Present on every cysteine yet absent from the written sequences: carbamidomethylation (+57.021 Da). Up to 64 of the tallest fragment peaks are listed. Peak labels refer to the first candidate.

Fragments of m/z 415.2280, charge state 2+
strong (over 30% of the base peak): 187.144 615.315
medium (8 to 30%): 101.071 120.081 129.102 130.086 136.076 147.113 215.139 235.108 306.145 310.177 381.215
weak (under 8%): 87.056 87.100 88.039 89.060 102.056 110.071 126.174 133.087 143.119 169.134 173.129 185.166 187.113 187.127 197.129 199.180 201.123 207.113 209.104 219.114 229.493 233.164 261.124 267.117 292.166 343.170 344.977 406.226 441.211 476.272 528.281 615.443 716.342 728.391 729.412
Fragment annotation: 147.11 [y1], 310.18 [y2], 381.22 [y3], 528.28 [y4], 615.32 [y5], 728.39 [y6], 215.14 [b2], 129.10 [y1-18], 130.09 [y1-17], 292.17 [y2-18], 197.13 [b2-18], 187.14 [a2], 406.23 [p-18^2+], 173.13 [LS-28 internal], 201.12 [LS internal], 207.11 [SF-28 internal], 219.11 [FA internal], 235.11 [SF internal], 306.15 [SFA internal], 120.08 [F immonium], 136.08 [Y immonium]
Suggested sequence: TLSFAYK, 99%
PTMs: none; Matched intensity: 83%; Cleavages seen: 6 of 6; Precursor neutral mass: 828.441 Da; Order not fixed by the main ion series: none

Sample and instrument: Sample conditions: organism: Plasmodium falciparum; strain: NF54; extract: streptavidin pull-down of biotinylated proteins; method: nanoLC-MS/MS Orbitrap Exploris 480 DDA positive mode. The proteins underwent trypsin digestion. Tandem mass spectra were obtained by HCD.